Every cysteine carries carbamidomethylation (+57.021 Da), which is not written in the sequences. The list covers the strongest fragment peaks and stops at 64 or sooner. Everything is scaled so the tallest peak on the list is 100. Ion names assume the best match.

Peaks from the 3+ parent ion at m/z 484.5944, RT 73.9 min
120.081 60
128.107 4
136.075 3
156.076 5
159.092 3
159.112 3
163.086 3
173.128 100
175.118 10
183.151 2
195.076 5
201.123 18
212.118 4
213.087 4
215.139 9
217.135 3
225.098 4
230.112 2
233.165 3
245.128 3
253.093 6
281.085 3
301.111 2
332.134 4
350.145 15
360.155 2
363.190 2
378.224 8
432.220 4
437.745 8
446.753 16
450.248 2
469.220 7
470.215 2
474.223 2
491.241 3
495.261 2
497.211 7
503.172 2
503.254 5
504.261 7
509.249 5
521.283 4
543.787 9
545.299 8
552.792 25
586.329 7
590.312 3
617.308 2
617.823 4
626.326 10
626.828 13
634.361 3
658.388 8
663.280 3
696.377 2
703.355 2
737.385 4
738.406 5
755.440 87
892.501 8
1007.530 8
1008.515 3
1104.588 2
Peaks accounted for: 120.081 = Imm-F; 173.128 = a2; 175.118 = y1; 201.123 = b2; 213.087 = internal PD; 217.135 = internal FP-CO; 225.098 = internal DH-CO; 245.128 = internal FP; 253.093 = internal DH; 350.145 = internal PDH; 360.155 = internal FPD; 378.224 = y6++; 432.220 = y3; 437.745 = y7-H2O++; 446.753 = y7++; 495.261 = y8-H2O++; 497.211 = internal FPDH; 504.261 = y8++; 543.787 = y9-H2O++; 545.299 = y4; 552.792 = y9++; 626.326 = y10++; 626.828 = y10++ isotope; 658.388 = y5; 738.406 = y6-NH3; 755.440 = y6; 892.501 = y7; 1007.530 = y8
Proposed peptide: SLFPDHPLLQER
ID confidence: 0.99
Also possible: none in contention
Theoretical neutral mass: 1450.7569 Da; Precursor error: +3.1 ppm; Intensity explained: 79%; Bonds covered: 9 of 11; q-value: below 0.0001; Organism: Homo sapiens; Precursor neutral mass: 1450.761 Da; Cleavage: one end was not made by the enzyme; Residues the ladder does not order: S1-L2, Q10-E11

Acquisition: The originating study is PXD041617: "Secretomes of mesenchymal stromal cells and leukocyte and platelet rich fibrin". The analysed material came from Homo sapiens. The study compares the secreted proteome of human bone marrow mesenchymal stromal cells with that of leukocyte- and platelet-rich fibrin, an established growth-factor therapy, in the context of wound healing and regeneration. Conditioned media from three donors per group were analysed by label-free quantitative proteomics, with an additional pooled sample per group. Proteolysis: trypsin. MS/MS on LTQ Orbitrap Elite, fragmentation by HCD.